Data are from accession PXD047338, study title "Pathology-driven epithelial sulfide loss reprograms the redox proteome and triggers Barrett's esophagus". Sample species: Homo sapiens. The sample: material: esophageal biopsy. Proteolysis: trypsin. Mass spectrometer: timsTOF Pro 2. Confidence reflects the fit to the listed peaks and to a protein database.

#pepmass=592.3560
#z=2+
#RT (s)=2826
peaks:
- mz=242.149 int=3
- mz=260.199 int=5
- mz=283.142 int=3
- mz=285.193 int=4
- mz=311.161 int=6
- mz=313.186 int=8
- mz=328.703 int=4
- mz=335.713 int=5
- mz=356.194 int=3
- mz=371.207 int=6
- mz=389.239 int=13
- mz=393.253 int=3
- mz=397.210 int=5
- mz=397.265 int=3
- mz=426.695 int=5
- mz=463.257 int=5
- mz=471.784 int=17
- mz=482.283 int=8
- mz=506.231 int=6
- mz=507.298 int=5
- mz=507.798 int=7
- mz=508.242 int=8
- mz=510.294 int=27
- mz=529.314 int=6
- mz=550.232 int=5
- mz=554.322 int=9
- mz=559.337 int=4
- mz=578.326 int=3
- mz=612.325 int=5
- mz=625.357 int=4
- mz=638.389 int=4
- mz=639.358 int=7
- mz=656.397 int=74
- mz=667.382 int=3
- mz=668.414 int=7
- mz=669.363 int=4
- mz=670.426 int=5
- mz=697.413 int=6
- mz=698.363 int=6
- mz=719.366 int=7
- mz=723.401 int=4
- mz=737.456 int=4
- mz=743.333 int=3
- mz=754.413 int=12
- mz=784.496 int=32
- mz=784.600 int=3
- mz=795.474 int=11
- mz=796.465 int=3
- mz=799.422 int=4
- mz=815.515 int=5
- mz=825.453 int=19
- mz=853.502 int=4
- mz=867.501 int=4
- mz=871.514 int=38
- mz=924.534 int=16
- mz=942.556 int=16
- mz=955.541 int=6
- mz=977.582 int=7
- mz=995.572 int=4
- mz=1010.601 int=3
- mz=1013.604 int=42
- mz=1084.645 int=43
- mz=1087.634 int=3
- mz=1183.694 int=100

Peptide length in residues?
It contains 12 residues.

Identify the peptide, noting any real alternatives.
VAAASKPAVEIK
Assignment confidence: 99%

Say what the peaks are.
y_6+	656.397
y_11+	1084.645
y_10+	1013.604
y_8+	871.514
y_7+	784.496
b_6-H2O+	510.294
y_9++	471.784
y_9+	942.556
y_9-H2O+	924.534
y_3+	389.239
b_9+	795.474
b_4+	313.186
y_2+	260.199
y_10++	507.298
internal-PAVE	397.210
b_7+	625.357
y_8-H2O+	853.502
a_4+	285.193
y_6++	328.703
y_5+	559.337
y_6-H2O+	638.389
y_10-H2O+	995.572
b_3+	242.149

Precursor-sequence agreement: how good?
The calculated value is m/z 592.3559, and the resulting error is +0.2 ppm.